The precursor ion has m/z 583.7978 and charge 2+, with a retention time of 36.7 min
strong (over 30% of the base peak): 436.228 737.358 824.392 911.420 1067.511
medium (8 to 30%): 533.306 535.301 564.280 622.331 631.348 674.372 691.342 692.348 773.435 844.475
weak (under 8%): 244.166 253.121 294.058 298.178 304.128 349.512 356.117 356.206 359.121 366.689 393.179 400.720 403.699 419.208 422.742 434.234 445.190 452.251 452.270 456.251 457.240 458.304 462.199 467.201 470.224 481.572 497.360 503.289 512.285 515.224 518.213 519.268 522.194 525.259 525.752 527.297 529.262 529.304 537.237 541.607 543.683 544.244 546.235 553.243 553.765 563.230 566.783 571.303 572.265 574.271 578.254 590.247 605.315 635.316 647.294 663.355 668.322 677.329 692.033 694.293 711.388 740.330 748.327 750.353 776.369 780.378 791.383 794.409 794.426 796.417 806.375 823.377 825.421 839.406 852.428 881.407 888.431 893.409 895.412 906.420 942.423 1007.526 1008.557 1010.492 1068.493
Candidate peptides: {"VGVSSDSVGGFR": "99%"}
Error: +7.1 ppm | Intensity explained: 48% | Bond coverage: 8 of 11 | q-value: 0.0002 | Organism: Homo sapiens | Measured neutral mass: 1165.581 Da | Specificity: one end was not made by the enzyme
What each peak is:
* 419.21 = y4-NH3
* 436.23 = y4
* 525.26 = y11-H2O²⁺
* 525.75 = y11-NH3²⁺
* 535.30 = y5
* 622.33 = y6
* 737.36 = y7
* 806.38 = y8-H2O
* 824.39 = y8
* 893.41 = y9-H2O
* 911.42 = y9
* 1010.49 = y10
* 1067.51 = y11

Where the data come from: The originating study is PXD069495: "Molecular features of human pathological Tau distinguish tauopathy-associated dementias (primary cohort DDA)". The analysed material came from Homo sapiens. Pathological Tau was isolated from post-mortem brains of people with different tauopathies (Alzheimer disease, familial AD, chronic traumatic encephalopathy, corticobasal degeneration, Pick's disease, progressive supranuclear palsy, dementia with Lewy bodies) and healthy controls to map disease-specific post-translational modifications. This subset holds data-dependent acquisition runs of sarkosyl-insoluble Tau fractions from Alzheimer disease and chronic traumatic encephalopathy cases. Conditions of this sample: material: cerebral cortex; clinical group: Alzheimer disease; extract: sarkosyl-insoluble fraction. Digested with trypsin. Spectra were acquired on timsTOF Pro.